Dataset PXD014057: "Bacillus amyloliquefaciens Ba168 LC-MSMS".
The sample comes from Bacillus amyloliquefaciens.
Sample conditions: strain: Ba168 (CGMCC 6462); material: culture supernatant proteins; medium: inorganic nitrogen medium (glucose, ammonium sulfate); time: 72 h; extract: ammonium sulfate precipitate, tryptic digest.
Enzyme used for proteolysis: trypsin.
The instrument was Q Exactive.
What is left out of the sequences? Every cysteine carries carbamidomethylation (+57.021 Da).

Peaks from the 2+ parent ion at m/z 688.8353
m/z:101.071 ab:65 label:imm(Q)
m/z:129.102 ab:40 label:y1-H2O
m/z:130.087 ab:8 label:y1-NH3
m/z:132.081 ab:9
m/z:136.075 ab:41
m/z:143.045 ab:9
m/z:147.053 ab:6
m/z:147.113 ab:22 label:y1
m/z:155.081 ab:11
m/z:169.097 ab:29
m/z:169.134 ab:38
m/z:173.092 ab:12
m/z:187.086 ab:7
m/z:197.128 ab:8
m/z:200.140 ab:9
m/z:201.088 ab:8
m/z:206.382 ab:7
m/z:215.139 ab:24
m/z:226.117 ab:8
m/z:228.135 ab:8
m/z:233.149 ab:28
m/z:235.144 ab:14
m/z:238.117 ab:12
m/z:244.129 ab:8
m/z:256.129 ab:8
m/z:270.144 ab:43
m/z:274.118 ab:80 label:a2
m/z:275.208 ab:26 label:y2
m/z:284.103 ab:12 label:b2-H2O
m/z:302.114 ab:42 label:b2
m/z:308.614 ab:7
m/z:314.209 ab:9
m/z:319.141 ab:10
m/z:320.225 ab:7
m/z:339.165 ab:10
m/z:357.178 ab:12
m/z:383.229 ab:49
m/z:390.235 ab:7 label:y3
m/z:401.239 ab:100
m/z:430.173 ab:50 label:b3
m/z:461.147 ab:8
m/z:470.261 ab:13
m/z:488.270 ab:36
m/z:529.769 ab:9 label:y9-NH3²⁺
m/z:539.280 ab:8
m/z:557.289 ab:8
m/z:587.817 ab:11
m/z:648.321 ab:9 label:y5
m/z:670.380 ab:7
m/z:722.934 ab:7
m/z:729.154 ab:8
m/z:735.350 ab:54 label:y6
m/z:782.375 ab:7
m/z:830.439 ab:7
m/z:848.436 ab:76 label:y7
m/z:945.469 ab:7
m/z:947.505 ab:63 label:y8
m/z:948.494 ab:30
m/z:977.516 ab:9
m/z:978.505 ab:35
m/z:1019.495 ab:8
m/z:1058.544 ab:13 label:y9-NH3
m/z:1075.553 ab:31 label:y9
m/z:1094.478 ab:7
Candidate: DWQVISEEDKK
Conf.: confident, 99%
Other candidates: -
Calculated monoisotopic mass: 1375.6620 Da
Error: -4.3 ppm
Backbone bonds with an ion: 8 of 10
Precursor neutral mass: 1375.656 Da
Order not fixed by the main ion series: D1-W2